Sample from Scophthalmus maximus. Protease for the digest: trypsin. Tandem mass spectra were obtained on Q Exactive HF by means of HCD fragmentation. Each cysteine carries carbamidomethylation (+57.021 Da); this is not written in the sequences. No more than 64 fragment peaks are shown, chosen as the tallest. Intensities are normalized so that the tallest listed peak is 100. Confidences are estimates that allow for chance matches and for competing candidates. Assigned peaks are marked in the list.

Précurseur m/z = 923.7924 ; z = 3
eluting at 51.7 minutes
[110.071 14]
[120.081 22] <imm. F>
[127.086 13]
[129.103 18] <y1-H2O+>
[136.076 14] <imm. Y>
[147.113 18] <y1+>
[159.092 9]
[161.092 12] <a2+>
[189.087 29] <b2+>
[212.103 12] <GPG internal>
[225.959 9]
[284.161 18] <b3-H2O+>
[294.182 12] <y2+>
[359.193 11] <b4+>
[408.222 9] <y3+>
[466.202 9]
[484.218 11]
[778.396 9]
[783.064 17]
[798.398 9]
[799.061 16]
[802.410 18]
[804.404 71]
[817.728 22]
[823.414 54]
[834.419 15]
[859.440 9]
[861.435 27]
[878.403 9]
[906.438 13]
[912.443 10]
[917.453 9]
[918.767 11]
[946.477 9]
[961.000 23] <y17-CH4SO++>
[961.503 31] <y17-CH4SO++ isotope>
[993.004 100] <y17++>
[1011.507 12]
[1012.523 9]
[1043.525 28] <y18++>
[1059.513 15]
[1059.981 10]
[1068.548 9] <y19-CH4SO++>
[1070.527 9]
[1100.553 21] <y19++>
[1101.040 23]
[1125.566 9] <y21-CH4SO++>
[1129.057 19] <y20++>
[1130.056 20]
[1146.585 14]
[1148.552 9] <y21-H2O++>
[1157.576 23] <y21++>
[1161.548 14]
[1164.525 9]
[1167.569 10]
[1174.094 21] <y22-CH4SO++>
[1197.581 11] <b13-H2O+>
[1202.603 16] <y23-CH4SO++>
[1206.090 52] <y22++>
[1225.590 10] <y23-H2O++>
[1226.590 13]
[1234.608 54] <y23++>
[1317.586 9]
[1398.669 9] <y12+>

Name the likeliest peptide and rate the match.
TSIGPGGNTPGYLRPETAQGM[+15.9949]FLNFK (99%)

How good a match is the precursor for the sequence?
Using the theoretical m/z of 923.7937, one obtains an error of -1.4 ppm.

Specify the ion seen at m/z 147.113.
That peak, m/z 147.113, is y1+: the last residue (K), charge 1+.

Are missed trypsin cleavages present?
No missed cleavages.